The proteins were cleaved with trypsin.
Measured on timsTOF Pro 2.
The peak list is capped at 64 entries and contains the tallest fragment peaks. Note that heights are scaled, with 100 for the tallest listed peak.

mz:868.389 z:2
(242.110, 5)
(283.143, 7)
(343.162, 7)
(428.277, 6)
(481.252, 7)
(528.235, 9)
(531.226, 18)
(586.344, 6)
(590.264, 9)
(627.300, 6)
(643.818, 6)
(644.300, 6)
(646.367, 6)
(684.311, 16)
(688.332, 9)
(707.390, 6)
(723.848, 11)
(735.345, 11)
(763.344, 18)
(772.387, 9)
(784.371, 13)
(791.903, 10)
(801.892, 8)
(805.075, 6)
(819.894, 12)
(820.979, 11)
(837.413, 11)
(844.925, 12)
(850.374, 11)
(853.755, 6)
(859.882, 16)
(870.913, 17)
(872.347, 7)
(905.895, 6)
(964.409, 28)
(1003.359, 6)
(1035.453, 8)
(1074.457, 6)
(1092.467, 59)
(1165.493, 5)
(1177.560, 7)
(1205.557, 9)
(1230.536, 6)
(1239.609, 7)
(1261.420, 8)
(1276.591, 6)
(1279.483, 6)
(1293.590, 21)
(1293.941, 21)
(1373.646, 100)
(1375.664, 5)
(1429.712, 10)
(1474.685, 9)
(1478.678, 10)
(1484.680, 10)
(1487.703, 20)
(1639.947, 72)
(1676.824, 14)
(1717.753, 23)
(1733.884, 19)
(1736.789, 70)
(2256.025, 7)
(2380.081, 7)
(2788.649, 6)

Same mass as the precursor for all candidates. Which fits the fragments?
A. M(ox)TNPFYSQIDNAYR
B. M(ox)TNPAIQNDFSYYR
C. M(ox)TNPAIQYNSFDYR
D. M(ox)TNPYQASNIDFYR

B
b and y ions matched to peaks: 3 for A, 10 for B, 8 for C and 3 for D.

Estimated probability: 99%
Peaks accounted for: 531.23 = b5, 644.30 = b6, 735.35 = y5, 850.37 = y6, 859.88 = precursor-NH3^2, 964.41 = y7, 1074.46 = y8-H2O, 1092.47 = y8, 1205.56 = y9, 1276.59 = y10, 1373.65 = y11, 1487.70 = y12